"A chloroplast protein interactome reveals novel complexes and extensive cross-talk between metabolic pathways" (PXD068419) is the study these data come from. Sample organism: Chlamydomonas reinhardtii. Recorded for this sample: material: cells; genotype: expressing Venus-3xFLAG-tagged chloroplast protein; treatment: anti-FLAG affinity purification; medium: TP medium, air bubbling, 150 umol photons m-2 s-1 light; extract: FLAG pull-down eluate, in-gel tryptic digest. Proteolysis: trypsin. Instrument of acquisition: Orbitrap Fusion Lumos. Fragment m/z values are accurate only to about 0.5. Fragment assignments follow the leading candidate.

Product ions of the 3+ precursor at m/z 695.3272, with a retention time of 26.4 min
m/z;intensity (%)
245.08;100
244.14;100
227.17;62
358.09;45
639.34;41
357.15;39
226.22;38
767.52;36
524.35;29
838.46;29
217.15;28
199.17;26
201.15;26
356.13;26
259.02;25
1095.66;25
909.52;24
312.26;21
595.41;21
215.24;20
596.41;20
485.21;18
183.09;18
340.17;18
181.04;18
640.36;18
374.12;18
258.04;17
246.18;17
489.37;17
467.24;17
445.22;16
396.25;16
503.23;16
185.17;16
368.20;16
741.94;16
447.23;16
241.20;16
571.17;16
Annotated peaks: 217.15 a2, 226.22 y2-18, 244.14 y2, 245.08 b2, 340.17 y3-17 or b3-18, 357.15 y3, 358.09 b3, 467.24 y4-18, 485.21 y4, 639.34 y6, 640.36 y6 13C, 741.94 y14^2, 767.52 y7, 838.46 y8, 909.52 y9, 1095.66 y11
Suggested sequence: EDLEDEEEDAAAKGPQLPK
Chance of being right: 99%
Competing matches: nothing close
Modified residues: none
Calculated mass: 2082.9593 Da
Error: +0.2 ppm
Matched intensity: 54%
Species: Chlamydomonas reinhardtii
Neutral mass: 2082.960 Da
Stretches of unproven order: E1-D2, E4-D5, D9-A10, G14-P15, P18-K19